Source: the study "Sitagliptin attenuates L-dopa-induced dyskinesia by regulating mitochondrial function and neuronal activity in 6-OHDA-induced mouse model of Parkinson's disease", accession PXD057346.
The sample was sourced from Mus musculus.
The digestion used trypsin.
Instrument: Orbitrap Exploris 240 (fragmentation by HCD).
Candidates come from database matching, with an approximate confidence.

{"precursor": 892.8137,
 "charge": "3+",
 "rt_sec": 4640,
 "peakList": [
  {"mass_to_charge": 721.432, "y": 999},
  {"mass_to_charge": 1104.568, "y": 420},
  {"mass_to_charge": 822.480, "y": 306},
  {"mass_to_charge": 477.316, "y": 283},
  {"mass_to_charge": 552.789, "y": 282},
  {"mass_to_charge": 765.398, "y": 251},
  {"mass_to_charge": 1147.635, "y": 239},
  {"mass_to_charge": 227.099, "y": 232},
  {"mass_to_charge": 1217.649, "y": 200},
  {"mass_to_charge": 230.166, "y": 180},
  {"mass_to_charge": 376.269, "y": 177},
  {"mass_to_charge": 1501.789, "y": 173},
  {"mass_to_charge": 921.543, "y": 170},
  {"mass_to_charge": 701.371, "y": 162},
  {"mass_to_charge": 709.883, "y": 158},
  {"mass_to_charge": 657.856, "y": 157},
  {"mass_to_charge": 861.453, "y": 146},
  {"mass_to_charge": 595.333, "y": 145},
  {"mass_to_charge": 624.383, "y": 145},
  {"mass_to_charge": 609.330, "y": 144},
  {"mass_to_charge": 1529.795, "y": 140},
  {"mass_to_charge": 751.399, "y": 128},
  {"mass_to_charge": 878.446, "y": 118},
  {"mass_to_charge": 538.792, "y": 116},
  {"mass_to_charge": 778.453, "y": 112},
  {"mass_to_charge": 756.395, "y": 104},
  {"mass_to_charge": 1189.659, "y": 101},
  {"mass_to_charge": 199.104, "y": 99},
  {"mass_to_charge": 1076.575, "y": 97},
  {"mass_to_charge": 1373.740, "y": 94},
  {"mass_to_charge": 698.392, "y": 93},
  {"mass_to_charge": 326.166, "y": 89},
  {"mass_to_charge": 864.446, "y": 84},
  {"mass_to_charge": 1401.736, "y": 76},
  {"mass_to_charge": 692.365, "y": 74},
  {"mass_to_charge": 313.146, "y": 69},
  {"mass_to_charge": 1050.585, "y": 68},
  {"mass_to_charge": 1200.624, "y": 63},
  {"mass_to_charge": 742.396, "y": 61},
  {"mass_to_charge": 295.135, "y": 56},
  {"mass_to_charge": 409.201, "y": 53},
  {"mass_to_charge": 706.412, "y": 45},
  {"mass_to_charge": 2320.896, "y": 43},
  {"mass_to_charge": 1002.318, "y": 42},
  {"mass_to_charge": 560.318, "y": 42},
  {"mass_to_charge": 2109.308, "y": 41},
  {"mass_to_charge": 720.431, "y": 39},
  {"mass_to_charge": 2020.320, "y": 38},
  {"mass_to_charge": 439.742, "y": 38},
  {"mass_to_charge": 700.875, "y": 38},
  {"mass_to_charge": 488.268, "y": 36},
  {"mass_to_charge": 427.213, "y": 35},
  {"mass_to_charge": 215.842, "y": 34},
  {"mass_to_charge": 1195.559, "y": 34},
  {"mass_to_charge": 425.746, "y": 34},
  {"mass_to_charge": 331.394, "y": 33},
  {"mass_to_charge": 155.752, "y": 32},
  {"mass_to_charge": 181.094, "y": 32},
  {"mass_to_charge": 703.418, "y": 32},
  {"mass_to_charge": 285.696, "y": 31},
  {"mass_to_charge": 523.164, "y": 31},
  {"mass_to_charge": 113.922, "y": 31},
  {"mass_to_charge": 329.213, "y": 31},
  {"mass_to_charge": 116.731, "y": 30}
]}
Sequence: (+229.16)-SERLYPELPSQPEVTPFTK(+229.16) - confident
Mods: a TMT 6/10/11-plex tag on the N-terminus and a TMT 6/10/11-plex tag on K19
Chemical formula: C117[13C]8H196N26[15N]2O36
Calculated monoisotopic mass: 2675.4576 Da
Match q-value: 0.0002
From protein: Ectopic P granules protein 5 homolog (Epg5, Q80TA9)
Protein positions: 234-252
Peak annotations: 376.269 [y_1]; 477.316 [y_2]; 624.383 [y_3]; 721.432 [y_4]; 822.480 [y_5]; 921.543 [y_6]; 1050.585 [y_7]; 1147.635 [y_8]; 439.742 [b_5^2]; 488.268 [b_6^2]; 1104.568 [b_7]; 552.789 [b_7^2]; 1217.649 [b_8]; 609.330 [b_8^2]; 657.856 [b_9^2]; 1401.736 [b_10]; 701.371 [b_10^2]; 1529.795 [b_11]; 765.398 [b_11^2]; 878.446 [b_13^2]; 703.418 [y_4-18]; 698.392 [b_4-17]; 861.453 [b_5-17]; 1200.624 [b_8-17]; 692.365 [b_10-18^2]; 756.395 [b_11-18^2]; 1076.575 [a_7]; 1189.659 [a_8]; 1373.740 [a_10]; 1501.789 [a_11]; 181.094 [int TP-18]; 199.104 [int TP]; 227.099 [int PE]; 295.135 [int PSQ-18]; 313.146 [int PSQ]; 326.166 [int PEV]; 427.213 [int ELPS]; 230.166 [cleaved tag]